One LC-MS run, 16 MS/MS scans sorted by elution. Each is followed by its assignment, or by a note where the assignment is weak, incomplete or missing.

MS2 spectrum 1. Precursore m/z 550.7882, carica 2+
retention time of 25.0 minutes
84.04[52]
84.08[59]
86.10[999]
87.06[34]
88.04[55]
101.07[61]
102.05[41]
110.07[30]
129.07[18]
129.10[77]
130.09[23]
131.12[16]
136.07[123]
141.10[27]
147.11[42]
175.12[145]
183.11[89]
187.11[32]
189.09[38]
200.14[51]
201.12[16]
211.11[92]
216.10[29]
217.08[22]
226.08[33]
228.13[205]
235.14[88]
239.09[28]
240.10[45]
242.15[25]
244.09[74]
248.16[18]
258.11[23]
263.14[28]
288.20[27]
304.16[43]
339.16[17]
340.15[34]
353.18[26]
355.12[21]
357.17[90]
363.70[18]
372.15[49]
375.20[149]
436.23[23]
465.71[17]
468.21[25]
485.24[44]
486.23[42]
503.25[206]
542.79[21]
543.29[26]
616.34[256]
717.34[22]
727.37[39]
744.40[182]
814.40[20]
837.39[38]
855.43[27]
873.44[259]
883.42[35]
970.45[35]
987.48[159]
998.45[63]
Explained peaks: 175.12 -> y1, 375.20 -> y3, 503.25 -> y4, 616.34 -> y5, 744.40 -> y6, 873.44 -> y7, 987.48 -> y8, 228.13 -> b2, 357.17 -> b3, 486.23 -> y4-NH3, 727.37 -> y6-NH3, 970.45 -> y8-NH3, 211.11 -> b2-NH3, 339.16 -> b3-H2O, 340.15 -> b3-NH3, 468.21 -> b4-NH3, 200.14 -> a2, 216.10 -> NE-CO internal, 226.08 -> NE-H2O internal, 240.10 -> EQ-H2O internal, 242.15 -> QI internal, 244.09 -> NE internal, 258.11 -> EQ internal, 372.15 -> NEQ internal, 84.04 -> E-H2O immonium, 86.10 -> L/I immonium, 87.06 -> N immonium, 101.07 -> Q immonium, 102.05 -> E immonium
Rank 1: LNEQIQQ(+0.98)AR
Probability: 0.60
Also possible: LNQEIQQ(+0.98)AR [0.10]; another sequence or form [0.30]
Two adjacent residues could be the other way round.
Measured neutral mass: 1099.562 Da

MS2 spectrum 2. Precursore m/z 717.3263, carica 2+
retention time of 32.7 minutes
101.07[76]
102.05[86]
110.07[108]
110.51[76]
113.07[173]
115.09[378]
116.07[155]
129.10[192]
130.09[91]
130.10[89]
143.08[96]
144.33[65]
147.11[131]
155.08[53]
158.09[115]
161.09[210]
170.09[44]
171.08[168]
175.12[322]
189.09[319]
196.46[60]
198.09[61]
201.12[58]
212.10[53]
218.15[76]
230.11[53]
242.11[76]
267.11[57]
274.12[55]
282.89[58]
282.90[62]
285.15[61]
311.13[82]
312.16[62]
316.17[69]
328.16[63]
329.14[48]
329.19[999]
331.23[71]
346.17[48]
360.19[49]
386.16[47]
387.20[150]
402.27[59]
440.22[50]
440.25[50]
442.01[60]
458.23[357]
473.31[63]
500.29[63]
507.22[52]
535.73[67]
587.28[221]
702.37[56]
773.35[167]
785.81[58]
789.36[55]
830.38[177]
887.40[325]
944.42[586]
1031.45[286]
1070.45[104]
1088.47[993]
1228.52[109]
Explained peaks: 175.12 -> y1, 329.19 -> y3, 458.23 -> y4, 587.28 -> y5, 773.35 -> y6, 830.38 -> y7, 887.40 -> y8, 944.42 -> y9, 1031.45 -> y10, 1088.47 -> y11, 189.09 -> b2, 158.09 -> y1-NH3, 312.16 -> y3-NH3, 440.22 -> y4-H2O, 507.22 -> y10-H2O++, 1070.45 -> y11-H2O, 535.73 -> y11-H2O++, 171.08 -> b2-H2O, 328.16 -> b3-NH3, 161.09 -> a2, 155.08 -> PG internal, 102.05 -> E immonium
Rank 1: STRGSGGGWEEPGR picked at isotope +1
Probability: 0.90
Calculated mass: 1431.6491 Da
Share of listed intensity explained: 62%
Backbone bonds with an ion: 11 of 13
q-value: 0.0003
Protein match: Desmoplakin b (LOC115591463, A0A671W225)
Measured neutral mass: 1432.638 Da (M+1 peak)

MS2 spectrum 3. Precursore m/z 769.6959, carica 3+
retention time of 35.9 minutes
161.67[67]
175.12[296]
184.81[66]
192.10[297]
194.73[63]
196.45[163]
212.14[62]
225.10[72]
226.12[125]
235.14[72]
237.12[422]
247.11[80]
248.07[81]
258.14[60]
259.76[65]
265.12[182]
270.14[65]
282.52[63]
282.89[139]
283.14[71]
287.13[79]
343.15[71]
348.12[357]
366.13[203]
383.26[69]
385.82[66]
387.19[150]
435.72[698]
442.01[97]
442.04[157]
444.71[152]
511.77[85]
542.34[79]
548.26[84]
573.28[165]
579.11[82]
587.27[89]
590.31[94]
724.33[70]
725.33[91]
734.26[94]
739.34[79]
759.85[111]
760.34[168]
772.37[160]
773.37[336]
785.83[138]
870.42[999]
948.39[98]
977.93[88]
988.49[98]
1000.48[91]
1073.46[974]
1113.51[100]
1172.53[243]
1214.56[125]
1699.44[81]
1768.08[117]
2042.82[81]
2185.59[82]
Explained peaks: 548.26 -> y5, 773.37 -> y7, 387.19 -> y7++, 870.42 -> y8, 435.72 -> y8++, 1113.51 -> y11, 1214.56 -> y12, 265.12 -> b2, 247.11 -> b2-H2O, 237.12 -> a2, 287.13 -> QSA internal
Rank 1: YTSSFAAHRATGGEPPQSAQDK picked at isotope +1
Probability: 0.90
Calculated mass: 2305.0723 Da
Share of listed intensity explained: 34%
Backbone bonds with an ion: 6 of 21
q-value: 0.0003
Protein match: Branchpoint-bridging protein (SF1, A0A671VE23)
Measured neutral mass: 2306.066 Da (M+1 peak)

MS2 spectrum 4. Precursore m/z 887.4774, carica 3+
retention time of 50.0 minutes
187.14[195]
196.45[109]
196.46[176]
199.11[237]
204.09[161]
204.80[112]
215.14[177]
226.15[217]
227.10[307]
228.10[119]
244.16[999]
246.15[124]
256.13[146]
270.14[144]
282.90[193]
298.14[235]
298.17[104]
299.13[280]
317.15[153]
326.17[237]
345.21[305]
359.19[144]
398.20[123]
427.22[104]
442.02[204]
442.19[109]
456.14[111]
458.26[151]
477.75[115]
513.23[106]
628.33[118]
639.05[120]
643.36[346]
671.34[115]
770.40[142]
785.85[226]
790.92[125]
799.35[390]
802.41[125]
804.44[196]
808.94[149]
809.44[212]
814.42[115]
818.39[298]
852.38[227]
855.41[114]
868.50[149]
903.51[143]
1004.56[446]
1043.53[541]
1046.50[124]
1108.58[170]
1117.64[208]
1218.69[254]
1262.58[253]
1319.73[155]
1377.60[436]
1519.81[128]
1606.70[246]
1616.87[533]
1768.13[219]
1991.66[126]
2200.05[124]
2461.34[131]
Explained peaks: 345.21 -> y3, 804.44 -> y7, 903.51 -> y8, 1004.56 -> y9, 1117.64 -> y10, 1218.69 -> y11, 1319.73 -> y12, 1519.81 -> y14, 1616.87 -> y15, 808.94 -> y15++, 317.15 -> b4, 770.40 -> b8, 1043.53 -> b11, 228.10 -> b3-H2O, 299.13 -> b4-H2O, 477.75 -> b10-H2O++, 270.14 -> TAP internal, 298.14 -> APE internal, 326.17 -> PVQ(+0.98) internal, 427.22 -> PVQ(+0.98)T internal, 809.44 -> y15++ isotope
Rank 1: GSTAKPVQ(+0.98)TTAPEATTLTVETTKPTK picked at isotope +1
Probability: 0.90
Calculated mass: 2658.3964 Da
Share of listed intensity explained: 36%
Backbone bonds with an ion: 11 of 25
Protein match: VWFD domain-containing protein (A0A671UB16)
Measured neutral mass: 2659.410 Da (M+1 peak)

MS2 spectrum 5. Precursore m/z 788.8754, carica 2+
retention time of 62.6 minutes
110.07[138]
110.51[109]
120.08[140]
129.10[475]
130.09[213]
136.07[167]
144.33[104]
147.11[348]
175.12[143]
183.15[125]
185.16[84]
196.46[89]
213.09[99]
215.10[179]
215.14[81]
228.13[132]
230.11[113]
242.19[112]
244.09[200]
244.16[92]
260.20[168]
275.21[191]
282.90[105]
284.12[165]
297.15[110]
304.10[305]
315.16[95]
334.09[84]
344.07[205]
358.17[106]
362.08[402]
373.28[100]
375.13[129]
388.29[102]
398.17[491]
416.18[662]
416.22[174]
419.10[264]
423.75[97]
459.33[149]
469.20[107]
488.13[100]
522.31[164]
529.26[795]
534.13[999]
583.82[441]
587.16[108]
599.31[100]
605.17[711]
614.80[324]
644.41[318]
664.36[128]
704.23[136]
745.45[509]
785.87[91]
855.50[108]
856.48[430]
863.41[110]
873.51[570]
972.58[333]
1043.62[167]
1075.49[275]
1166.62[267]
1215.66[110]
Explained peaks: 147.11 -> y1, 275.21 -> y2, 388.29 -> y3, 459.33 -> y4, 644.41 -> y6, 745.45 -> y7, 873.51 -> y8, 972.58 -> y9, 1043.62 -> y10, 522.31 -> y10++, 1215.66 -> y12, 362.08 -> b3, 419.10 -> b4, 534.13 -> b5, 605.17 -> b6, 704.23 -> b7, 129.10 -> y1-H2O, 130.09 -> y1-NH3, 855.50 -> y8-H2O, 856.48 -> y8-NH3, 344.07 -> b3-H2O, 587.16 -> b6-H2O, 334.09 -> a3, 228.13 -> VQ internal, 230.11 -> QT internal, 242.19 -> LK internal, 244.09 -> GDA internal, 304.10 -> MGD internal, 358.17 -> TGQA internal, 375.13 -> MGDA internal
Rank 1: C(+39.99)SMGDAVQTGQALKK
Probability: 0.65
Also possible: another sequence or form [0.35]
Measured neutral mass: 1575.736 Da

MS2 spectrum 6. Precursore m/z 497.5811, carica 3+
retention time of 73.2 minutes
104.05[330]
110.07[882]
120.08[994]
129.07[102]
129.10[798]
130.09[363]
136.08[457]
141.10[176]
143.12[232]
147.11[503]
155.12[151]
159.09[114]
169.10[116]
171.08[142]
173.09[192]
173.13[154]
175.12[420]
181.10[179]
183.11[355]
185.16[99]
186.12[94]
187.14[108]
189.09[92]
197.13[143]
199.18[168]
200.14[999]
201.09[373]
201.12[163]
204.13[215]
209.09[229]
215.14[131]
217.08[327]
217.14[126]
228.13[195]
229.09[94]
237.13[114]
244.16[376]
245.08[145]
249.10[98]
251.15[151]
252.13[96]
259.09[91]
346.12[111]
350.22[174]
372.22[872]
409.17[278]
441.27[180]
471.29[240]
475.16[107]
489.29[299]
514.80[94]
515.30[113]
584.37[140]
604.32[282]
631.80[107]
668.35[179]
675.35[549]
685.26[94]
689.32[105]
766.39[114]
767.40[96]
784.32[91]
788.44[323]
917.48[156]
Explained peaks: 175.12 -> y1, 489.29 -> y3, 604.32 -> y4, 675.35 -> y5, 788.44 -> y6, 917.48 -> y7, 631.80 -> y10++, 228.13 -> b2, 200.14 -> a2, 346.12 -> TDE internal, 475.16 -> TDEE internal, 159.09 -> W immonium
Rank 1: NLTDEELADWKR picked at isotope +1
Probability: 0.99
Calculated mass: 1488.7209 Da
Share of listed intensity explained: 23%
Backbone bonds with an ion: 7 of 11
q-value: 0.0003
Measured neutral mass: 1489.721 Da (M+1 peak)

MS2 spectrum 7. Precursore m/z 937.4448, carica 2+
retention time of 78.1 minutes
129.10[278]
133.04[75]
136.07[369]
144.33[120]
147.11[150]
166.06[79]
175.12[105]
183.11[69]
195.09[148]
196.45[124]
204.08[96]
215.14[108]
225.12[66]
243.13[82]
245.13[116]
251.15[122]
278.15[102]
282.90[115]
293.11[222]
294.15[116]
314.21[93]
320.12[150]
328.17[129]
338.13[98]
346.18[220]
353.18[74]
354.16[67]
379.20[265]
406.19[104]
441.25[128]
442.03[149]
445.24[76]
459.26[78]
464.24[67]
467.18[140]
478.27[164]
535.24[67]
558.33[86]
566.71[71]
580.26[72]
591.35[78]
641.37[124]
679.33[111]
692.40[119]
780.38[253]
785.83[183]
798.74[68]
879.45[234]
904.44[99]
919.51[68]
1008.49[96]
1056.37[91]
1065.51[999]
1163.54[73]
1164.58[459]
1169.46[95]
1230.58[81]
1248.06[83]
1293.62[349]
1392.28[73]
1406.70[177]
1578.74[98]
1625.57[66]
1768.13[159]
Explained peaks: 175.12 -> y1, 464.24 -> y4, 679.33 -> y6, 780.38 -> y7, 879.45 -> y8, 1008.49 -> y9, 1065.51 -> y10, 1164.58 -> y11, 1293.62 -> y12, 1406.70 -> y13, 338.13 -> b3, 467.18 -> b4, 580.26 -> b5, 320.12 -> b3-H2O, 215.14 -> EL-CO internal, 225.12 -> EL-H2O internal, 243.13 -> EL internal, 293.11 -> YE internal, 406.19 -> YEL internal, 535.24 -> YELE internal, 136.07 -> Y immonium
Rank 1: SSYELEVGEVTSQTSTR picked at isotope +1
Probability: 0.99
Calculated mass: 1871.8749 Da
Share of listed intensity explained: 47%
Backbone bonds with an ion: 11 of 16
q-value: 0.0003
Protein match: Vacuolar protein sorting 13 homolog C (VPS13C, A0A671VVB0)
Measured neutral mass: 1872.875 Da (M+1 peak)

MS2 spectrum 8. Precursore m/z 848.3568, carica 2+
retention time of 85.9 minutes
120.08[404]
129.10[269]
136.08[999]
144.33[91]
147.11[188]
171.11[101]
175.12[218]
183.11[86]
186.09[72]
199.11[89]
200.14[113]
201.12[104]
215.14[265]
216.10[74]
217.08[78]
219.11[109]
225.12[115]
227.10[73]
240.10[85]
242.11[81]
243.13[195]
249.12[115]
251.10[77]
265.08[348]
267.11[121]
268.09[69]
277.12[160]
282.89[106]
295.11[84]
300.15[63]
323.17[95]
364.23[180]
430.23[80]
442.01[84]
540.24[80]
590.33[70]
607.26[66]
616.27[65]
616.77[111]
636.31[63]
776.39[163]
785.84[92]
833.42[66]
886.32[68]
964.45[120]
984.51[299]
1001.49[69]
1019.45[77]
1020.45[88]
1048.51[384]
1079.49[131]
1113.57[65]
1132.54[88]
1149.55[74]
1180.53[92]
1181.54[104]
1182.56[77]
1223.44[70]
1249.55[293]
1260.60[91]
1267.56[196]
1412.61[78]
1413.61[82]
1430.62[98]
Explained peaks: 265.08 -> y2, 364.23 -> b3, 590.33 -> b5, 776.39 -> b7, 833.42 -> b8, 964.45 -> b9, 1079.49 -> b10, 540.24 -> b10++, 1180.53 -> b11, 1267.56 -> b12, 1430.62 -> b13, 1249.55 -> b12-H2O, 1412.61 -> b13-H2O, 136.08 -> Y immonium, 1181.54 -> b11 isotope, 1413.61 -> b13-H2O isotope
Rank 1: LLHPEGEGMDTSYMD picked at isotope +1
Probability: 0.99
Calculated mass: 1693.6964 Da
Share of listed intensity explained: 35%
Backbone bonds with an ion: 9 of 14
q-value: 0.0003
Protein match: Ubiquitin like 4A (UBL4A, A0A671V7F3)
Measured neutral mass: 1694.699 Da (M+1 peak)

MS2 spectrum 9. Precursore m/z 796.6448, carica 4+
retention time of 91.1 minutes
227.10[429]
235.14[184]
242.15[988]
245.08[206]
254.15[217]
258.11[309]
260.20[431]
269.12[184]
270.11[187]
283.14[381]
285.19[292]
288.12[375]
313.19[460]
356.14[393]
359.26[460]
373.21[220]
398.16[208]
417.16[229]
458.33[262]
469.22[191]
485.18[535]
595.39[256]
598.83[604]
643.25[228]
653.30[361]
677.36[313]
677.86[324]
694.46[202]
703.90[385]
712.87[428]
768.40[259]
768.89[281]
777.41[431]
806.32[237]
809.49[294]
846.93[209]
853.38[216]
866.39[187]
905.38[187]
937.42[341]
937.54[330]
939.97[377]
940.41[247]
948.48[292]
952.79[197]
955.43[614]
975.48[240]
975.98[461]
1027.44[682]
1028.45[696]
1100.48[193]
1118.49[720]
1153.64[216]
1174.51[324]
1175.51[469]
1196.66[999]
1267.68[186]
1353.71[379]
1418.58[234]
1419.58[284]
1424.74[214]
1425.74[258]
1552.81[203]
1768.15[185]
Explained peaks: 260.20 -> y2, 359.26 -> y3, 458.33 -> y4, 595.39 -> y5, 694.46 -> y6, 809.49 -> y7, 937.54 -> y8, 1353.71 -> y12, 677.36 -> y12++, 1424.74 -> y13, 712.87 -> y13++, 1552.81 -> y14, 948.48 -> y17++, 242.15 -> b3, 313.19 -> b4, 955.43 -> b10, 1118.49 -> b11, 768.40 -> y14-NH3++, 846.93 -> y15-NH3++, 939.97 -> y17-NH3++, 975.48 -> y18-NH3++, 866.39 -> b9-H2O, 937.42 -> b10-H2O, 1100.48 -> b11-H2O, 285.19 -> a4, 258.11 -> AGE internal, 270.11 -> ESA-H2O internal, 288.12 -> ESA internal, 356.14 -> PEE internal, 417.16 -> EESA internal, 485.18 -> PEEE internal, 643.25 -> PEEESA internal, 677.86 -> y12++ isotope, 768.89 -> y14-NH3++ isotope, 975.98 -> y18-NH3++ isotope, 1425.74 -> y13 isotope
Rank 1: LGAAPEEESAYVAGER(+0.98)QASNSQQDVHVVLK
Probability: 0.99
Calculated mass: 3182.5480 Da
Precursor error: +0.7 ppm
Share of listed intensity explained: 57%
Backbone bonds with an ion: 15 of 29
Protein match: NSFL1 cofactor p47 (NSFL1C, A0A671WXW5)
Measured neutral mass: 3182.550 Da

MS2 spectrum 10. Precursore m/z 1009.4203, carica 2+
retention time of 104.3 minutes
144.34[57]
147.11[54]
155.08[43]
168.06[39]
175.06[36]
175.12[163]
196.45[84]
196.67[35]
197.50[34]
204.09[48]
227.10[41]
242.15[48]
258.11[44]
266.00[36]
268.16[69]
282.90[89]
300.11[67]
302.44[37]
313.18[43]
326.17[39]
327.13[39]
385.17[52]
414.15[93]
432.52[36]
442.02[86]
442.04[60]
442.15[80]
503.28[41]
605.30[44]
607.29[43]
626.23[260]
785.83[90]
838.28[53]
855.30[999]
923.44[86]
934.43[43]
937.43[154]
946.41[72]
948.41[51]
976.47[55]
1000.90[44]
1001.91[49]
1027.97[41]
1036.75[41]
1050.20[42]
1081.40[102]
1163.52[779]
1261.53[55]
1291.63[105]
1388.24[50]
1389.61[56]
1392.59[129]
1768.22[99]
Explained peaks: 175.12 -> y1, 937.43 -> y7, 1163.52 -> y9, 1392.59 -> y11, 300.11 -> b2, 414.15 -> b3, 626.23 -> b5, 855.30 -> b7, 1081.40 -> b9, 1261.53 -> y10-NH3, 838.28 -> b7-NH3, 1000.90 -> prec-NH3++, 155.08 -> GP internal, 227.10 -> PE internal, 327.13 -> NPD internal, 442.15 -> PDND internal
Rank 1: C(+39.99)RNPDNDPEGPWC(+57.02)YVR
Probability: 0.40
Also possible: another sequence or form [0.60]
Measured neutral mass: 2016.826 Da

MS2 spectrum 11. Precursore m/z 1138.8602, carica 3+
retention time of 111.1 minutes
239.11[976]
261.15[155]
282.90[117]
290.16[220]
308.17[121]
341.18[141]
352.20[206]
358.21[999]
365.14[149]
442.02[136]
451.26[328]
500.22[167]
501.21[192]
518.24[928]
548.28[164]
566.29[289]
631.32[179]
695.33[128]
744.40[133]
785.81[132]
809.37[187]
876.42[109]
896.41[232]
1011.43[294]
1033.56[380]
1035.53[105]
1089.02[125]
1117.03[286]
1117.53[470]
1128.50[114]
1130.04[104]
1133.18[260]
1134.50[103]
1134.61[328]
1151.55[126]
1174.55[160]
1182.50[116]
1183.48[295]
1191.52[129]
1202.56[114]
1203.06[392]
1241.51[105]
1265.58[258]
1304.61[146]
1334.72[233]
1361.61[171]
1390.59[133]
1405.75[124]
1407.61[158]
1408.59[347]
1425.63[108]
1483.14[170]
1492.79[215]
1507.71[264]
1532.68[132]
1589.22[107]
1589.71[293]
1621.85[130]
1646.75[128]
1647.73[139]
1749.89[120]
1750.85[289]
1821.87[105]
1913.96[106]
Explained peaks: 261.15 -> y2, 358.21 -> y3, 518.24 -> y4, 631.32 -> y5, 744.40 -> y6, 1035.53 -> y8, 1265.58 -> y10, 1507.71 -> y12, 1821.87 -> y16, 1117.03 -> y20++, 1202.56 -> y22++, 239.11 -> b2, 352.20 -> b3, 451.26 -> b4, 566.29 -> b5, 695.33 -> b6, 809.37 -> b7, 896.41 -> b8, 1011.43 -> b9, 1182.50 -> b11, 1407.61 -> b14, 341.18 -> y3-NH3, 500.22 -> y4-H2O, 501.21 -> y4-NH3, 548.28 -> b5-H2O, 1390.59 -> b14-NH3, 1133.18 -> prec-NH3+++, 1117.53 -> y20++ isotope
Rank 1: HTIVDENSN(+0.98)GNGPAWASGVNKDDYQLIC(+57.02)PNK
Probability: 0.90
Also possible: HTIVDENSNGN(+0.98)GPAWASGVNKDDYQLIC(+57.02)PNK [0.05]
The doubt is over which residue is modified.
Calculated mass: 3413.5582 Da
Precursor error: +0.2 ppm
Share of listed intensity explained: 56%
Backbone bonds with an ion: 19 of 30
Measured neutral mass: 3413.559 Da

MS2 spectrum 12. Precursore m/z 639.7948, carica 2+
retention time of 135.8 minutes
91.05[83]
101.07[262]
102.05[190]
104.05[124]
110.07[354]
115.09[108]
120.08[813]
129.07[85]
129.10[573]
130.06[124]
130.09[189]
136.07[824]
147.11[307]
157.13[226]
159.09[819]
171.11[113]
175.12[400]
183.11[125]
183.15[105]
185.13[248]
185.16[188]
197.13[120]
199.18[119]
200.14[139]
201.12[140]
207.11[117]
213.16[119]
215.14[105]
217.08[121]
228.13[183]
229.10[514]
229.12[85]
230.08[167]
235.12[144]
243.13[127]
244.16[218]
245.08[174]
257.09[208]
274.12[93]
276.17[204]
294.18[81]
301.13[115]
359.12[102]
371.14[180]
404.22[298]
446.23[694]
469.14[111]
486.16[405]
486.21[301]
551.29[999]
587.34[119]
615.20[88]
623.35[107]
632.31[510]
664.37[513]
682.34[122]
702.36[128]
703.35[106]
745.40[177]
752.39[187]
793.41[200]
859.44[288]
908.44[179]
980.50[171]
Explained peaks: 175.12 -> y1, 276.17 -> y2, 404.22 -> y3, 551.29 -> y4, 664.37 -> y5, 793.41 -> y6, 908.44 -> y7, 257.09 -> b2, 371.14 -> b3, 486.16 -> b4, 615.20 -> b5, 469.14 -> b4-NH3, 229.10 -> a2, 359.12 -> NDE internal, 101.07 -> Q immonium, 102.05 -> E immonium, 120.08 -> F immonium
Rank 1: C(+39.99)LNDEIFQTR
Probability: 0.75
Also possible: another sequence or form [0.25]
Measured neutral mass: 1277.575 Da

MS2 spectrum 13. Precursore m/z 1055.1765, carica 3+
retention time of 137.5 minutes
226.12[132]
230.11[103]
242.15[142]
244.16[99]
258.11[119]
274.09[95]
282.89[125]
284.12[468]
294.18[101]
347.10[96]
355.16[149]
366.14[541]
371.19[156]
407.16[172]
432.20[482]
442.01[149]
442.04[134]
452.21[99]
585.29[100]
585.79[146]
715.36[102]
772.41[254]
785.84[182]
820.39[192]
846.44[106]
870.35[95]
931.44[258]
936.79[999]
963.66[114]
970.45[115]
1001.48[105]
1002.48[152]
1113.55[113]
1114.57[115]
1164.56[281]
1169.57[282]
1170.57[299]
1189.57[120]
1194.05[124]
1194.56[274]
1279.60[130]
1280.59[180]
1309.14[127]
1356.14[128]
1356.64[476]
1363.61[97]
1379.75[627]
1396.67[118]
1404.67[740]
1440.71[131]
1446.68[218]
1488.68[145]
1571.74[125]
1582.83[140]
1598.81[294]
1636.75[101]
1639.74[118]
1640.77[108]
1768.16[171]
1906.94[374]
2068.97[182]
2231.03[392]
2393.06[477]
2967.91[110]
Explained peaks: 432.20 -> y3, 772.41 -> y6, 1001.48 -> y8, 1169.57 -> y10, 585.29 -> y10++, 1446.68 -> y12, 1194.05 -> y19++, 1356.14 -> y22++, 1404.67 -> y23++, 284.12 -> b3, 355.16 -> b4, 452.21 -> b5, 931.44 -> b16-H2O++, 585.79 -> y10++ isotope, 1002.48 -> y8 isotope, 1170.57 -> y10 isotope, 1194.56 -> y19++ isotope, 1356.64 -> y22++ isotope
Rank 1: DAPAPPQVYVRPYFDYNPANDNLIPC(+57.02)R picked at isotope +1
Probability: 0.90
Calculated mass: 3161.5029 Da
Share of listed intensity explained: 35%
Backbone bonds with an ion: 9 of 26
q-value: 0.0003
Protein match: Membrane palmitoylated protein 2 (pals2b, A0A671XIS7)
Measured neutral mass: 3162.508 Da (M+1 peak)

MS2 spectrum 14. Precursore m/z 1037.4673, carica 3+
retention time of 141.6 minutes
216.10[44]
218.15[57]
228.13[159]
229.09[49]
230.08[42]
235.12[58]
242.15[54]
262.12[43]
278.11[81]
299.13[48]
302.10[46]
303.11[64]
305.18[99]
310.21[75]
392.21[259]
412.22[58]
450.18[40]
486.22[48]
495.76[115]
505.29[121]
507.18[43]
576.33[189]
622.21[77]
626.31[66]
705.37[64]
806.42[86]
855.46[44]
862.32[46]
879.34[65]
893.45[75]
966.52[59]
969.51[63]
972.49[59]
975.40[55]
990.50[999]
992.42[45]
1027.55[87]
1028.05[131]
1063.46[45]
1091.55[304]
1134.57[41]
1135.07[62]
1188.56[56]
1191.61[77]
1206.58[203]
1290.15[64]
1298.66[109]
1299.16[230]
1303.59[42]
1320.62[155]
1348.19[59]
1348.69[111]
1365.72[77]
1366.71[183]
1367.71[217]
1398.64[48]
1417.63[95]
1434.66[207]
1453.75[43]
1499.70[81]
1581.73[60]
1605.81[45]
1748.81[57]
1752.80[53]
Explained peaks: 218.15 -> y2, 305.18 -> y3, 392.21 -> y4, 505.29 -> y5, 576.33 -> y6, 705.37 -> y7, 806.42 -> y8, 893.45 -> y9, 990.50 -> y10, 495.76 -> y10++, 1091.55 -> y11, 1206.58 -> y12, 1320.62 -> y13, 1434.66 -> y14, 1581.73 -> y15, 1752.80 -> y17, 278.11 -> b2, 507.18 -> b4, 622.21 -> b5, 879.34 -> b8, 992.42 -> b9, 1063.46 -> b10, 972.49 -> y10-H2O, 1188.56 -> y12-H2O, 1303.59 -> y13-NH3, 1417.63 -> y14-NH3, 862.32 -> b8-NH3, 975.40 -> b9-NH3, 229.09 -> NN internal, 230.08 -> ND internal, 242.15 -> GIA internal, 262.12 -> NF internal, 486.22 -> PSTEA internal
Rank 1: YNNDDSLGIAFM(+15.99)GNFNNDTPSTEALSSAK picked at isotope +1
Probability: 0.99
Calculated mass: 3108.3618 Da
Share of listed intensity explained: 61%
Backbone bonds with an ion: 21 of 28
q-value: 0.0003
Protein match: Peptidoglycan recognition protein 5 (pglyrp5, A0A671V1U8)
Measured neutral mass: 3109.380 Da (M+1 peak)

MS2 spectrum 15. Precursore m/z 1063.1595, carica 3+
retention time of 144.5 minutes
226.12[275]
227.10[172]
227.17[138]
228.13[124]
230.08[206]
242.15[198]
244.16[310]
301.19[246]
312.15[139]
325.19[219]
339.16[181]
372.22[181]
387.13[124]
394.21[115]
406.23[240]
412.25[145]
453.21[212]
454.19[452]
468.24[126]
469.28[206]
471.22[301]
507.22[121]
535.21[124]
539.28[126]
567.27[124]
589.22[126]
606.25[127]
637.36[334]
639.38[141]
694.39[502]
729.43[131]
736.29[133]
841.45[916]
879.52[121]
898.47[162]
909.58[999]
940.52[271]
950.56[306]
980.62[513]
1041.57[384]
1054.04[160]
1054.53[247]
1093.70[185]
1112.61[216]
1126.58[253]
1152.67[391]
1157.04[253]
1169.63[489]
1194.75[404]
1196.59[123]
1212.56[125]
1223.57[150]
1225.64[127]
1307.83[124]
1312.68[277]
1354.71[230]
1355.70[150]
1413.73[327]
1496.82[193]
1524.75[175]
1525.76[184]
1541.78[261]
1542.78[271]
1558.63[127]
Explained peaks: 244.16 -> y2, 412.25 -> y4, 469.28 -> y5, 637.36 -> y7, 694.39 -> y8, 841.45 -> y9, 940.52 -> y10, 1041.57 -> y11, 1112.61 -> y12, 1169.63 -> y13, 1354.71 -> y15, 535.21 -> b5, 606.25 -> b6, 589.22 -> b6-NH3, 736.29 -> b7-NH3, 507.22 -> a5, 226.12 -> GPA internal, 394.21 -> PAGPA internal
Rank 1: NTDGFAFGTNDSNFSWANAGATVFGPAGPAPK picked at isotope +1
Probability: 0.85
Also possible: another sequence or form [0.15]
Calculated mass: 3185.4479 Da
Share of listed intensity explained: 33%
Backbone bonds with an ion: 13 of 31
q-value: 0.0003
Protein match: E3 SUMO-protein ligase RanBP2 (RANBP2, A0A671X3V7)
Measured neutral mass: 3186.457 Da (M+1 peak)

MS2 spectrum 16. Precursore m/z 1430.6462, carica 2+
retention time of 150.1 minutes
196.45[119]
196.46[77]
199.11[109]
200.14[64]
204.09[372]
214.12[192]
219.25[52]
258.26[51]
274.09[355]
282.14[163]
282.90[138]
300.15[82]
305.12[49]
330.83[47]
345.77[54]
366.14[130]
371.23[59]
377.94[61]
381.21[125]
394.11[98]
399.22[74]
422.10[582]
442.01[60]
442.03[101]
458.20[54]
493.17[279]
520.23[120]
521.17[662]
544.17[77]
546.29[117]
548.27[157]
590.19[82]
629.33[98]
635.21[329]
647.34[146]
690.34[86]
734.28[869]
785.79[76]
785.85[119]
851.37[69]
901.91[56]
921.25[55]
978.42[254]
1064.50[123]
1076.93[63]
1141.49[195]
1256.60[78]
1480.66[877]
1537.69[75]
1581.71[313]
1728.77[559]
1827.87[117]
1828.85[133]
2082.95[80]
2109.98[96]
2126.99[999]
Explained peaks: 520.23 -> y4, 690.34 -> y6, 978.42 -> y9, 1141.49 -> y10, 1480.66 -> y13, 1581.71 -> y14, 1728.77 -> y15, 2126.99 -> y19, 422.10 -> b3, 521.17 -> b4, 635.21 -> b5, 734.28 -> b6, 2109.98 -> y19-NH3, 394.11 -> a3, 493.17 -> a4, 199.11 -> PT internal, 214.12 -> VN internal, 282.14 -> PTT-H2O internal, 300.15 -> PTT internal, 399.22 -> VPTT internal, 546.29 -> PTTVF internal, 647.34 -> PTTVFT internal
Rank 1: C(+39.99)DYVNVPTTVFTPLEYGAC(+57.02)GLSEER
Probability: 0.70
Also possible: another sequence or form [0.30]
Measured neutral mass: 2859.278 Da

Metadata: Biological source: Sparus aurata. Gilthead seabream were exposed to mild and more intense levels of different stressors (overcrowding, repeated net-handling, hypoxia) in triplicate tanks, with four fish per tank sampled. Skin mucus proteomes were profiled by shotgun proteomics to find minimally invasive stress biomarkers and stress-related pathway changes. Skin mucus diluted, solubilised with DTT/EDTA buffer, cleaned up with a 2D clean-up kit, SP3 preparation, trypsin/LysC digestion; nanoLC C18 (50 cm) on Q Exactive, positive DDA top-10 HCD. The protease here was trypsin. Data acquired on Q Exactive.